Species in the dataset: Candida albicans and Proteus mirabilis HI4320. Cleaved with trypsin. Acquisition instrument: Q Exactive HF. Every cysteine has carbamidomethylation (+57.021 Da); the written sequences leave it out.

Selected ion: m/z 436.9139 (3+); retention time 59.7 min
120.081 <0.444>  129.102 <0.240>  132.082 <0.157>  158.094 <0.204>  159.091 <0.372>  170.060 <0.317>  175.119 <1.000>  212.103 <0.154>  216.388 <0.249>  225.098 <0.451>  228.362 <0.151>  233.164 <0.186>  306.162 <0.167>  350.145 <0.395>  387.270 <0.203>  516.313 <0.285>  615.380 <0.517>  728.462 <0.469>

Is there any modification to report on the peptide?
No, none.

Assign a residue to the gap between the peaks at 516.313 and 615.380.
A residue mass of 99.068, that of valine (V), matches the observed gap of 99.067.

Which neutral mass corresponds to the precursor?
It is 1307.720 Da, since (m/z − 1.00728) × 3 gives that value.

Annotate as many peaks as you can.
- y1, 175.119
- y3, 387.270
- y4, 516.313
- y5, 615.380
- y6, 728.462
- y1-NH3, 158.094
- int. SH, 225.098

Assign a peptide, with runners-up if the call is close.
LDQSHIVELVR
Conf.: very high, 99%

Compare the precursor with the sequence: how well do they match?
Using the theoretical m/z of 436.9139, one obtains an error of +0.1 ppm.

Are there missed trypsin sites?
Missed cleavages: none.

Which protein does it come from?
Glutamate 5-kinase (proB, B4EUV0, Proteus mirabilis), residues 23 to 33.

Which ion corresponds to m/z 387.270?
That's y3 at m/z 387.270, in other words the last 3 residues (LVR), charge 1+.